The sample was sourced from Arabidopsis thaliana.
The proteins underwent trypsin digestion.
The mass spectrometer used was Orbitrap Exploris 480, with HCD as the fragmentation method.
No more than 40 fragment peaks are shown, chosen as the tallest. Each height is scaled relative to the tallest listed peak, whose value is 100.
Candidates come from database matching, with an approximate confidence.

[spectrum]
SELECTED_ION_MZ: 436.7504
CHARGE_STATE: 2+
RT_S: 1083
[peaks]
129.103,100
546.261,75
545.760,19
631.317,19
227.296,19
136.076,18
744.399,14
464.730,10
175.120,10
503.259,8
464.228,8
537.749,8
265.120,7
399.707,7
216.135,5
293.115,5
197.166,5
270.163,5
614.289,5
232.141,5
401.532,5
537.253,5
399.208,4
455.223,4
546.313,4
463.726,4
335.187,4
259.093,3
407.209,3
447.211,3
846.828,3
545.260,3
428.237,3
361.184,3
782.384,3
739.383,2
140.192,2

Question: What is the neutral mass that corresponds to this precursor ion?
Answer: M = (m/z − 1.00728) × 2 = 871.486 Da.

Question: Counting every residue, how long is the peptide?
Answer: 8 amino acid residues.

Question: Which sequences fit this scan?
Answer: KIQAAEGR (0.99)

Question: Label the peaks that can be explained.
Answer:
mz,ion
175.120,y1+
232.141,y2+
361.184,y3+
503.259,y5+
631.317,y6+
744.399,y7+
614.289,y6-NH3+
428.237,precursor-NH3++

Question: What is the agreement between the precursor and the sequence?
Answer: m/z (calc) = 436.7511; error = -1.5 ppm.

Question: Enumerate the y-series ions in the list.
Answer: y1, y2, y3, y5, y6 and y7.

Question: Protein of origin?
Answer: rRNA biogenesis protein RRP5 (RRP5, F4J8K6), residues 1640 to 1647 (shared; other genes: 4).

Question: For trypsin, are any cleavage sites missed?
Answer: missed=1; after K1.